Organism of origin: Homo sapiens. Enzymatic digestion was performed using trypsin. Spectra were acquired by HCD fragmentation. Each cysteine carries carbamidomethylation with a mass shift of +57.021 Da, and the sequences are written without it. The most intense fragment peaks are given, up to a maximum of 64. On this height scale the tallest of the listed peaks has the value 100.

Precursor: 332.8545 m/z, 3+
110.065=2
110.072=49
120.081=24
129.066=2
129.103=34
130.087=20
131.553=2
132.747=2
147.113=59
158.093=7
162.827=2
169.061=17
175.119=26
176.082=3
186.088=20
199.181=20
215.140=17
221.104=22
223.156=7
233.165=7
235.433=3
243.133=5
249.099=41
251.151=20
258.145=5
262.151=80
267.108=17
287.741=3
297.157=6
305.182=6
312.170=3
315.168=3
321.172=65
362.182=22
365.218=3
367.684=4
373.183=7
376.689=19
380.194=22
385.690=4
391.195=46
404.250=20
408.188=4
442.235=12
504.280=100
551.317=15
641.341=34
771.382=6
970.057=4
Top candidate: ILEHLESR (confidence 99%)
Elemental formula: C43H73N13O14
Explained intensity: 67%
Protein: 2-(3-amino-3-carboxypropyl)histidine synthase subunit 1 (DPH1, Q9BZG8)
Species: Homo sapiens
Neutral mass: 995.542 Da
Peak labels: [(175.12, "y1"), (262.15, "y2"), (391.20, "y3"), (504.28, "y4"), (641.34, "y5"), (321.17, "y5++"), (385.69, "y6++"), (442.24, "y7++"), (158.09, "y1-NH3"), (373.18, "y3-H2O"), (312.17, "y5-H2O++"), (376.69, "y6-H2O++"), (199.18, "a2"), (215.14, "int(LE-CO)"), (223.16, "int(HL-CO)"), (243.13, "int(LE)"), (249.10, "int(EH-H2O)"), (251.15, "int(HL)"), (267.11, "int(EH)"), (362.18, "int(LEH-H2O)"), (380.19, "int(LEH)"), (110.07, "Imm-H")]